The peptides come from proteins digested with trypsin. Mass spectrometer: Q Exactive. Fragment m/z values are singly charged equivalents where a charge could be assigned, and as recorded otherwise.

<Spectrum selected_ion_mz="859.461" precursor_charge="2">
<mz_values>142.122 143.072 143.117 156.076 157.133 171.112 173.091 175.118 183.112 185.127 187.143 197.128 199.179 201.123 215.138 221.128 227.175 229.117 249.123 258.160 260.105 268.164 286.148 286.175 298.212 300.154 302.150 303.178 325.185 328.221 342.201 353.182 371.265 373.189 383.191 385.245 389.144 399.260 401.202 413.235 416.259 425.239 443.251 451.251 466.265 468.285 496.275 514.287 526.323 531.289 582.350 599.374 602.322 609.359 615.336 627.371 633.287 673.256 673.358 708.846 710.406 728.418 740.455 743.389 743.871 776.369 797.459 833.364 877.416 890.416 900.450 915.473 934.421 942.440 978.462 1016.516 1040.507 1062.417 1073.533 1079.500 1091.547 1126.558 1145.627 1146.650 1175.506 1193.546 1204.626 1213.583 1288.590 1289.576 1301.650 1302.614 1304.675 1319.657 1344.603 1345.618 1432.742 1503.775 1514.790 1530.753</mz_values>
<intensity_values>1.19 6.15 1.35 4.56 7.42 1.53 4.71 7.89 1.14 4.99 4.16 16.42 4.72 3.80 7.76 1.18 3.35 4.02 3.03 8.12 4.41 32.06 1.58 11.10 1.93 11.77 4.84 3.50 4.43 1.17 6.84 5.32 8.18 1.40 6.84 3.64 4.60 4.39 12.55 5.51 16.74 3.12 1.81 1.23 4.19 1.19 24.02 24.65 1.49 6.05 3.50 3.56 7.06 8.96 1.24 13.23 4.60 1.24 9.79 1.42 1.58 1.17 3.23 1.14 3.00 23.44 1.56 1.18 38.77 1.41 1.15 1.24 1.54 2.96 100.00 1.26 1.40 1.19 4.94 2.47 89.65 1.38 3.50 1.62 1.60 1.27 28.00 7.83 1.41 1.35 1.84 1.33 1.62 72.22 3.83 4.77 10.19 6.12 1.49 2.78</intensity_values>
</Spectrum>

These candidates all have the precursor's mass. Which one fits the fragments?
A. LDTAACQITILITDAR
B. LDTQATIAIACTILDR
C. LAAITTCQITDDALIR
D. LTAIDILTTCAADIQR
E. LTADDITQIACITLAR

Answer: D, LTAIDILTTCAADIQR.

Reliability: very high
Peak annotations:
m/z 175.118: y1 +R
m/z 303.178: y2 +Q
m/z 416.259: y3 +I
m/z 531.289: y4 +D
m/z 602.322: y5 +A
m/z 673.358: y6 +A
m/z 776.369: y7 +C
m/z 877.416: y8 +T
m/z 978.462: y9 +T
m/z 1091.547: y10 +L
m/z 1204.626: y11 +I
m/z 1319.657: y12 +D
m/z 1432.742: y13 +I
m/z 1503.775: y14 +A
m/z 215.138: b2 +LT
m/z 286.175: b3 +A
m/z 399.260: b4 +I
m/z 514.287: b5 +D
m/z 627.371: b6 +I
m/z 740.455: b7 +L
m/z 286.148: y2-NH3
m/z 1073.533: y10-H2O
m/z 1301.650: y12-H2O
m/z 1302.614: y12-NH3
m/z 743.389: y14-H2O²⁺
m/z 743.871: y14-NH3²⁺
m/z 197.128: b2-H2O
m/z 268.164: b3-H2O
m/z 496.275: b5-H2O
m/z 609.359: b6-H2O
m/z 187.143: a2
m/z 371.265: a4
m/z 599.374: a6
m/z 157.133: internal AI-CO
m/z 173.091: internal TA
m/z 185.127: internal AI
m/z 199.179: internal IL-CO
m/z 201.123: internal ID-CO
m/z 227.175: internal IL
m/z 229.117: internal ID
m/z 300.154: internal AID
m/z 328.221: internal ILT
m/z 342.201: internal IDI
m/z 401.202: internal TAID
m/z 413.235: internal AIDI
m/z 443.251: internal DILT